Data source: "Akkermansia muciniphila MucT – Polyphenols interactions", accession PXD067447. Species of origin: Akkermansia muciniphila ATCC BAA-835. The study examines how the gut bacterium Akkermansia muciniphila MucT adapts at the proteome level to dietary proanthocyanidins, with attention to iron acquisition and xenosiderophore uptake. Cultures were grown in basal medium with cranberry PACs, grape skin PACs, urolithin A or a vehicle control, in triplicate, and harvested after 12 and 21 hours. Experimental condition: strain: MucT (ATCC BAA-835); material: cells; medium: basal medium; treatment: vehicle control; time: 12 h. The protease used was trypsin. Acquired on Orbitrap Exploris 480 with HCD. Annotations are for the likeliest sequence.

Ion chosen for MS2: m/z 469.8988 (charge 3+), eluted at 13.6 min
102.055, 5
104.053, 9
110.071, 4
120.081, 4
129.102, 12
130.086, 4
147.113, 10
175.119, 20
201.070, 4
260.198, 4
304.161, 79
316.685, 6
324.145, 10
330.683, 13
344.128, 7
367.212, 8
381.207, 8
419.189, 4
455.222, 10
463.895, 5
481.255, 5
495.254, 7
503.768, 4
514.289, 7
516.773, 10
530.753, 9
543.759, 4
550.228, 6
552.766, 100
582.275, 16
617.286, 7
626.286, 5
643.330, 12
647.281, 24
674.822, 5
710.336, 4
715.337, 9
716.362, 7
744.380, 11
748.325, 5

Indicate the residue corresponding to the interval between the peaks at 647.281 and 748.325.
Delta = 101.044; match: threonine (T) (residue mass 101.048).

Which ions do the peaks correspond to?
- 102.055: imm. E
- 104.053: imm. M
- 120.081: imm. F
- 175.119: y(1)
- 304.161: y(2)
- 324.145: y(5)(2+)
- 330.683: b(5)(2+)
- 344.128: int(PMD)
- 381.207: b(6)(2+)
- 419.189: y(3)
- 463.895: parent-18(3+)
- 495.254: b(8)(2+)
- 514.289: b(4)-17
- 543.759: b(9)-18(2+)
- 550.228: y(4)
- 552.766: b(9)(2+)
- 617.286: b(10)(2+)
- 626.286: y(10)(2+)
- 643.330: b(5)-17
- 647.281: y(5)
- 744.380: b(6)-17
- 748.325: y(6)

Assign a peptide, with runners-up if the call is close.
RRAFETPMDER, 99%

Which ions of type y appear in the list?
y1, y2, y3, y4, y5, y6 and y10.

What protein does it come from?
Small ribosomal subunit protein bS21 (rpsU, B2UNE2), residues 35 to 45.

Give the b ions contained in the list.
b5, b6, b8, b9 and b10.

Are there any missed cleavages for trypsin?
Missed cleavages: 2; C-terminal to R1 and R2.